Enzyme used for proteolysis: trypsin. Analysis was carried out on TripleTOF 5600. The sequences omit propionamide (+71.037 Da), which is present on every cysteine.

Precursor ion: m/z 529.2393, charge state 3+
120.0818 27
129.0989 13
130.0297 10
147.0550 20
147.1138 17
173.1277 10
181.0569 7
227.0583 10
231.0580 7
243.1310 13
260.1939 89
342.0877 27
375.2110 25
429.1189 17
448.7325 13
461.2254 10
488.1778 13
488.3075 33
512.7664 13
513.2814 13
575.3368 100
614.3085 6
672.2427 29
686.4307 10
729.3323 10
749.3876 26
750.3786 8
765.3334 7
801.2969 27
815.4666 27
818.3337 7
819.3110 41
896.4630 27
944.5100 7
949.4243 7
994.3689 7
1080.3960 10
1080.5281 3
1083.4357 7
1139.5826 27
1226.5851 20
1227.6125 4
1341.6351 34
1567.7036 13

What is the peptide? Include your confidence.
EDDSDKFCSLDLK
Reliability: 0.99
Other candidates: -

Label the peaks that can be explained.
120.0818 is F immonium, 147.1138 is y1, 260.1939 is y2, 342.0877 is b3-H2O, 429.1189 is b4-H2O, 448.7325 is y7^2+, 488.3075 is y4, 575.3368 is y5, 672.2427 is b6-H2O, 749.3876 is y6, 819.3110 is b7-H2O, 896.4630 is y7, 1080.3960 is b9-H2O, 1139.5826 is y9, 1226.5851 is y10, 1341.6351 is y11

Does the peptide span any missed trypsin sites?
Number missed: 1, directly after K6.